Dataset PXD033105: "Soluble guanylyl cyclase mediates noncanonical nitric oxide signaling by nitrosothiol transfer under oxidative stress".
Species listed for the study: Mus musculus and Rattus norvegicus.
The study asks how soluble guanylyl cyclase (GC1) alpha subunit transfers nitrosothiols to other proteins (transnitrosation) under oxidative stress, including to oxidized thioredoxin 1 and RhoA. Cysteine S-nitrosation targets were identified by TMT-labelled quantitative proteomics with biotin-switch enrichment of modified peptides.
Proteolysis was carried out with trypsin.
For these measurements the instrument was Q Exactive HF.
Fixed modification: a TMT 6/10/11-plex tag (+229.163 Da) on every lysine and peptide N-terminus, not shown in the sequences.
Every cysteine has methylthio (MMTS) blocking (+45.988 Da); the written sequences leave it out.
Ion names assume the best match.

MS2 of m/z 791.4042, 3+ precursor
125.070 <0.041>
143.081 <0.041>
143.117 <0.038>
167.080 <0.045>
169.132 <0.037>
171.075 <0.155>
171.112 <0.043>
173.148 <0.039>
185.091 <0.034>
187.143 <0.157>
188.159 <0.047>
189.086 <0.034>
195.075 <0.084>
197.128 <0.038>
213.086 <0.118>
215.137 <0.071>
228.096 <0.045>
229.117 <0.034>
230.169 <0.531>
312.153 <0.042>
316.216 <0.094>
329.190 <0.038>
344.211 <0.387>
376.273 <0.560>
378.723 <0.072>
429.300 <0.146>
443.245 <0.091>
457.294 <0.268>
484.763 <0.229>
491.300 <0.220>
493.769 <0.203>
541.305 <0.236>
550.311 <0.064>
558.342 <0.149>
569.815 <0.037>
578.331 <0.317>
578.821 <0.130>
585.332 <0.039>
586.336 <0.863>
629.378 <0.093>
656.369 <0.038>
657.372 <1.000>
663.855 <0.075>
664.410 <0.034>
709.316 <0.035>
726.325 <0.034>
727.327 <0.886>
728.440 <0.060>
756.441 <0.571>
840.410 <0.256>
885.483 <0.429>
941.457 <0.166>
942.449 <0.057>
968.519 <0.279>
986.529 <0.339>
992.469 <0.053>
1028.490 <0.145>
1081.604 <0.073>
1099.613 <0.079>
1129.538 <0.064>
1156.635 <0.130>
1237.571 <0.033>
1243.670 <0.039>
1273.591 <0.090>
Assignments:
m/z 143.117: internal AV-CO
m/z 171.075: internal ST-H2O
m/z 171.112: internal AV
m/z 187.143: internal TL-CO
m/z 189.086: internal ST
m/z 197.128: internal TL-H2O
m/z 215.137: internal TL
m/z 229.117: internal VE
m/z 230.169: intact tag
m/z 316.216: a1
m/z 344.211: b1
m/z 376.273: y1
m/z 429.300: a2
m/z 443.245: internal VETL
m/z 457.294: b2
m/z 491.300: y2
m/z 558.342: a3
m/z 578.331: y3
m/z 586.336: b3
m/z 629.378: a4
m/z 657.372: b4
m/z 709.316: y4-H2O
m/z 727.327: y4
m/z 756.441: b5
m/z 840.410: y5
m/z 885.483: b6
m/z 941.457: y6
m/z 968.519: b7-H2O
m/z 986.529: b7
m/z 1028.490: y7
m/z 1081.604: b8-H2O
m/z 1099.613: b8
m/z 1129.538: y8
m/z 1156.635: b9
m/z 1243.670: b10
m/z 1273.591: y10
Ranked matches:
- NLEAVETLGSTSTICSDK, 99%
Modified residues: only the fixed ones
Chemical formula: C93[13C]8H172N22[15N]2O36S2
Calculated mass: 2371.2017 Da
Explained intensity: 82%
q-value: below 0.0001
Observed mass: 2371.191 Da